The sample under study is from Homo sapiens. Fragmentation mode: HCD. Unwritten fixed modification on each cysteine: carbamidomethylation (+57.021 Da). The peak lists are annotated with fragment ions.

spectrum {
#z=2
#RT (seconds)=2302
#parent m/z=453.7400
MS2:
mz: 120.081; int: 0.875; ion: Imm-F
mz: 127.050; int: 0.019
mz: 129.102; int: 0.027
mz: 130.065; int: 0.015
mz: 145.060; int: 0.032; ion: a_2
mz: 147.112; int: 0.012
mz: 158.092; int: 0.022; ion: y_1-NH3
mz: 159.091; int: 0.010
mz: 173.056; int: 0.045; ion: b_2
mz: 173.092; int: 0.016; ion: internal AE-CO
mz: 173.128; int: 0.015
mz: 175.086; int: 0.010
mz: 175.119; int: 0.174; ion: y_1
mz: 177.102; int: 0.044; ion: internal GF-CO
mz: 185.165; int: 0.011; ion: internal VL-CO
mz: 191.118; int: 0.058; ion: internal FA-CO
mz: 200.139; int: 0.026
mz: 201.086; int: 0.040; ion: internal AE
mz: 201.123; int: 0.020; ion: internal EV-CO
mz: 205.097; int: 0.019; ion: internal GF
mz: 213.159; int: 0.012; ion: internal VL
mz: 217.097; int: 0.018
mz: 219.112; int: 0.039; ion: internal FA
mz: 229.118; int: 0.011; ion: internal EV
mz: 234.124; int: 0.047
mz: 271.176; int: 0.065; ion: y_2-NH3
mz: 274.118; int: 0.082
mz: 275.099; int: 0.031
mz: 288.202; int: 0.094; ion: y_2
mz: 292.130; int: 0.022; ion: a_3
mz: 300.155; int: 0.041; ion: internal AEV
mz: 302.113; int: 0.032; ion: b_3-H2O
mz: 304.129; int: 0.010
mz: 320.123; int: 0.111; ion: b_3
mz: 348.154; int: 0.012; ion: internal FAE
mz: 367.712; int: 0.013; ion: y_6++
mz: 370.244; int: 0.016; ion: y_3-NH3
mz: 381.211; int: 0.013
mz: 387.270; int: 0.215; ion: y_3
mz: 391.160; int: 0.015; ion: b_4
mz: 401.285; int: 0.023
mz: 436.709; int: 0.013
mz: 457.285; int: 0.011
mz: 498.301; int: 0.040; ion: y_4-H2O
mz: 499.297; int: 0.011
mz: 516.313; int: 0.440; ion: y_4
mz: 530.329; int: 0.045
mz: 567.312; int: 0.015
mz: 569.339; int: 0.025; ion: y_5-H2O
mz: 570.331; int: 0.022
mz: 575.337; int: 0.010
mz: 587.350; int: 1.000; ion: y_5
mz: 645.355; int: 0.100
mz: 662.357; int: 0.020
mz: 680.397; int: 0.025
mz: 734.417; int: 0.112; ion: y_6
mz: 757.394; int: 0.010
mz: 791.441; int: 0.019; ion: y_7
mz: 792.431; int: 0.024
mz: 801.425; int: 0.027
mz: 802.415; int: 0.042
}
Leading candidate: DGFAEVLR
Conf.: probable, 90%
Other candidates: nothing close
Molecular formula: C40H63N11O13; From protein: tRNA (adenine(37)-N6)-methyltransferase (TRMO, Q9BU70); Location: 412-419; Species: Homo sapiens; Precursor neutral mass: 905.465 Da; Order not fixed by the main ion series: none